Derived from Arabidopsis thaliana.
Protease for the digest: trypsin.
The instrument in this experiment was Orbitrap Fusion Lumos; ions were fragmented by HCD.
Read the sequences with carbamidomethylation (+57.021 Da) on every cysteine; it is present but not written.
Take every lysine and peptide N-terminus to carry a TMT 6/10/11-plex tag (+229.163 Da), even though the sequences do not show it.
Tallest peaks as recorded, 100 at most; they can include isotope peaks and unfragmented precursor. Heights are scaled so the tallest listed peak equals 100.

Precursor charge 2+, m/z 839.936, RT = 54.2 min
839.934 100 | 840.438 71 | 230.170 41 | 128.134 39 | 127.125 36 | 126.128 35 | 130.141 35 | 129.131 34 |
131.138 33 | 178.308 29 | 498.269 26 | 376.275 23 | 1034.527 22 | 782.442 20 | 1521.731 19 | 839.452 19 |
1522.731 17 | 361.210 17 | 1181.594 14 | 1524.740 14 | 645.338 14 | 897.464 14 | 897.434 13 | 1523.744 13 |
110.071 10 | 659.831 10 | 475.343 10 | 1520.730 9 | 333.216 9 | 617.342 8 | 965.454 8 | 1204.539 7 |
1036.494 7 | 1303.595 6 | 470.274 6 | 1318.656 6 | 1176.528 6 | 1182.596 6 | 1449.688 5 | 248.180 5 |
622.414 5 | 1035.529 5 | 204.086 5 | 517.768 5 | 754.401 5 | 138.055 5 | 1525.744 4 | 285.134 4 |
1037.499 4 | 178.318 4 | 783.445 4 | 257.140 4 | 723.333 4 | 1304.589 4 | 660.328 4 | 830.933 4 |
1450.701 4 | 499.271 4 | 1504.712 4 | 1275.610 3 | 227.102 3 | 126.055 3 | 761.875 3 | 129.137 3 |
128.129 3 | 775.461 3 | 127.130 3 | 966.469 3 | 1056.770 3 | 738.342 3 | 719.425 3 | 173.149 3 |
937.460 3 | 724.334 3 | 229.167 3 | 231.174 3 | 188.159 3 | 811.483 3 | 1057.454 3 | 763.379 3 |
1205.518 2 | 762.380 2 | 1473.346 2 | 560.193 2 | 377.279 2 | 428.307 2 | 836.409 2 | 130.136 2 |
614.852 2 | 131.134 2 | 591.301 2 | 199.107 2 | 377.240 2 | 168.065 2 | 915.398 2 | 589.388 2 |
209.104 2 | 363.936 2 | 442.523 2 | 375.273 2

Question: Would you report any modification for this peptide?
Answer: No modification to report.

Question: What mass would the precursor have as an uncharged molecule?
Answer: Neutral mass: 1677.857 Da; formula: (m/z − 1.00728) × 2.

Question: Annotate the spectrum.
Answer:
- y1 +K, 376.28
- y2 +V, 475.34
- y3 +F, 622.41
- y4 +C, 782.44
- y5 +D, 897.46
- y6 +H, 1034.53
- y6++, 517.77
- y7 +F, 1181.59
- y7++, 591.30
- y8 +H, 1318.66
- y8++, 659.83
- b1 +M, 361.21
- b2 +H, 498.27
- b3 +F, 645.34
- b6 +HDC, 1057.45
- b8 +FV, 1303.60
- a1, 333.22
- a2, 470.27
- a3, 617.34
- precursor-H2O++, 830.93
- precursor++, 839.93
- int. HF-CO, 257.14
- int. HF, 285.13
- int. FHDC, 560.19
- Imm-H, 110.07
- whole tag, 230.17
- reporter ion, 126.13
- reporter ion, 127.13
- reporter ion, 127.13
- reporter ion, 128.13
- reporter ion, 128.13
- reporter ion, 129.13
- reporter ion, 129.14
- reporter ion, 130.14
- reporter ion, 130.14
- reporter ion, 131.13
- reporter ion, 131.14
- whole tag M+1, 231.17
- y1 M+1, 377.28
- b2 M+1, 499.27
- y8++ M+1, 660.33
- y4 M+1, 783.45
- precursor++ M+1, 840.44
- y6 M+1, 1035.53
- y7 M+1, 1182.60
- b8 M+1, 1304.59

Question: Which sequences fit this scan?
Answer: MHFHDCFVK (prob. 99%)

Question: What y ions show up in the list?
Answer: y1, y2, y3, y4, y5, y6, y7 and y8.